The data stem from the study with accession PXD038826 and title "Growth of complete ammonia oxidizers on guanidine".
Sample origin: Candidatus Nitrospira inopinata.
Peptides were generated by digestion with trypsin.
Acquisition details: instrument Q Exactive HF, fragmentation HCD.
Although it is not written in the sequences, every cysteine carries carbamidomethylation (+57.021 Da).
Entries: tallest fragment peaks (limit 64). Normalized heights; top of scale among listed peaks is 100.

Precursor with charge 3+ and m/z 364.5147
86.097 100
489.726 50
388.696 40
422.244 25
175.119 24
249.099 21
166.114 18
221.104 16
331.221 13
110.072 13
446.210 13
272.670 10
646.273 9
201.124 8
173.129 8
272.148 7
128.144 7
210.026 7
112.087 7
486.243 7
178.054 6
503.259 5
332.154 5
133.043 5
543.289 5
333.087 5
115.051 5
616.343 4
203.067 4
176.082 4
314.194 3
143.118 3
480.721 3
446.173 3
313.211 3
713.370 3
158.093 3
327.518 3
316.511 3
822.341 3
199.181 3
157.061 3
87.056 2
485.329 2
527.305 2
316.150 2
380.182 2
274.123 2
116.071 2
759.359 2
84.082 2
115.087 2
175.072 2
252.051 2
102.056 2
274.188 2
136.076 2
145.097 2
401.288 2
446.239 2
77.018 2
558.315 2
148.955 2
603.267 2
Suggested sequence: LSDLCGDRR [very high]
Formula: C42H74N16O16S; Explained intensity: 64%; Neutral mass: 1090.522 Da; Residues whose order the peaks leave open: C5-D7
Explained peaks: 86.10 -> immonium L/I; 112.09 -> immonium R-NH3; 133.04 -> immonium C(cam); 158.09 -> y1-NH3; 166.11 -> y2^2; 173.13 -> a2; 175.07 -> SD-CO internal; 175.12 -> y1; 201.12 -> b2; 203.07 -> SD internal; 274.12 -> LC internal; 313.21 -> y2-H2O; 314.19 -> y2-NH3; 316.15 -> b3; 331.22 -> y2; 332.15 -> y5^2; 333.09 -> CGD internal; 380.18 -> y6-NH3^2; 388.70 -> y6^2; 446.17 -> DLCG internal; 446.21 -> y7^2; 480.72 -> y8-H2O^2; 486.24 -> y4-NH3; 489.73 -> y8^2; 646.27 -> y5-NH3; 759.36 -> y6-NH3